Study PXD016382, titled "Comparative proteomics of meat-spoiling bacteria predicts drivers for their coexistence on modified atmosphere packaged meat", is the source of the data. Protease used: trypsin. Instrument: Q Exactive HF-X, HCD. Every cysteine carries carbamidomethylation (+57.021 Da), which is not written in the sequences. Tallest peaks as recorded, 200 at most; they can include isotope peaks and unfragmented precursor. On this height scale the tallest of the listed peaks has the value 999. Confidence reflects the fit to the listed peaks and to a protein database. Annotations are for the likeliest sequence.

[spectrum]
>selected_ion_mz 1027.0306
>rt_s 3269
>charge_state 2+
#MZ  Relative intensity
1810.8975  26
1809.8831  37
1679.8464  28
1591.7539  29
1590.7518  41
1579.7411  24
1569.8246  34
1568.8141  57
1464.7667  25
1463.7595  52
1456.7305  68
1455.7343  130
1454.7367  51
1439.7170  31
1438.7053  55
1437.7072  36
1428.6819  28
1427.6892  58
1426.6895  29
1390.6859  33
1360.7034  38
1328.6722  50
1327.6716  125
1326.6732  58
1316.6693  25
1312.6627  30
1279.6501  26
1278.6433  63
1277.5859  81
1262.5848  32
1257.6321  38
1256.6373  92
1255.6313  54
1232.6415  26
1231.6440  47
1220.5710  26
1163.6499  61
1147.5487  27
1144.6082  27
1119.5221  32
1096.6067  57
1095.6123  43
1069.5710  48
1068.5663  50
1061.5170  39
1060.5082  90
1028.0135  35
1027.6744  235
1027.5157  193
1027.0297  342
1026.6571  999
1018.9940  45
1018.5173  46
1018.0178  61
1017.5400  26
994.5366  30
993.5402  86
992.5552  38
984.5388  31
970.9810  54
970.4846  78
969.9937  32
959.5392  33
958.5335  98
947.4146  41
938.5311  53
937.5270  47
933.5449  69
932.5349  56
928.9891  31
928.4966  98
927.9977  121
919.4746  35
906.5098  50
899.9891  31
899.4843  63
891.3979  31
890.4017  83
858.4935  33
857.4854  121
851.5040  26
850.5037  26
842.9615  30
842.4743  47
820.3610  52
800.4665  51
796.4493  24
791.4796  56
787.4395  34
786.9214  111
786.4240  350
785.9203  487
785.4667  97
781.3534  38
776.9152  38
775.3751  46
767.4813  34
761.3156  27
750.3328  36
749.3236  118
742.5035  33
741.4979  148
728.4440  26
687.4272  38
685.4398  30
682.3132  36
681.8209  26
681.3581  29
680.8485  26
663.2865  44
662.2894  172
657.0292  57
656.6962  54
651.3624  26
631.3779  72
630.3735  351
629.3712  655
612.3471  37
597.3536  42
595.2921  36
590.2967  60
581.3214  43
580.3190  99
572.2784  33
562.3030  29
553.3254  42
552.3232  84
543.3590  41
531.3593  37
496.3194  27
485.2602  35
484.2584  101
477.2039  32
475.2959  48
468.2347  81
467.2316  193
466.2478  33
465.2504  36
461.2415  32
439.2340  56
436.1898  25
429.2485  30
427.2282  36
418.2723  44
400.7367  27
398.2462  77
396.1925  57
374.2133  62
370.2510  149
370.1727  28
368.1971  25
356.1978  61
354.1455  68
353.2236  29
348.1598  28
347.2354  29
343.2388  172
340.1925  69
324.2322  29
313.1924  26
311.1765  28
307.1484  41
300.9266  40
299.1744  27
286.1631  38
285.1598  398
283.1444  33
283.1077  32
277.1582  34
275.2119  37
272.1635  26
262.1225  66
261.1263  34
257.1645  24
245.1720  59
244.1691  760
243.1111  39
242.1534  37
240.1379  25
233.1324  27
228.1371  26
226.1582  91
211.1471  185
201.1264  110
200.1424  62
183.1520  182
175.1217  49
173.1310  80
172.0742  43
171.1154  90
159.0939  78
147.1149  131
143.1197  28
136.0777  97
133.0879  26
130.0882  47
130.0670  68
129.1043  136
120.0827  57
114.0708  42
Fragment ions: 147.1149 (y1 +K); 244.1691 (y2 +P); 343.2388 (y3 +V); 543.3590 (y5 +SI); 791.4796 (y7 +TF); 906.5098 (y8 +N(deam)); 993.5402 (y9 +S); 1163.6499 (y11 +GI); 1463.7595 (y14 +GQD); 1679.8464 (y16 +SE); 970.4846 (y18²⁺ +PY); 211.1471 (b2 +LP); 374.2133 (b3 +Y); 461.2415 (b4 +S); 590.2967 (b5 +E); 775.3751 (b7 +GQ); 890.4017 (b8 +D); 1060.5082 (b10 +GI); 1147.5487 (b11 +S); 1809.8831 (b17); 129.1043 (y1-H2O); 130.0882 (y1-NH3); 226.1582 (y2-H2O); 572.2784 (b5-H2O); 183.1520 (a2); 1018.0178 (parent-H2O²⁺); 1027.0297 (parent²⁺); 348.1598 (internal-PYS); 477.2039 (internal-PYSE); 662.2894 (internal-PYSEGQ); 120.0827 (imm. F); 136.0777 (imm. Y); 245.1720 (y2 iso1); 663.2865 (internal-PYSEGQ iso1); 891.3979 (b8 iso1); 970.9810 (y18²⁺ iso1); 994.5366 (y9 iso1); 1018.5173 (parent-H2O²⁺ iso1); 1061.5170 (b10 iso1); 1464.7667 (y14 iso1); 1810.8975 (b17 iso1)
Peptide matches: {"LPYSEGQDGISN(deam)TFSIVPK": 0.99}
Elemental formula: C92H141N21O32 | Theoretical neutral mass: 2052.0052 Da | Precursor error: +20.2 ppm | Explained intensity: 25% | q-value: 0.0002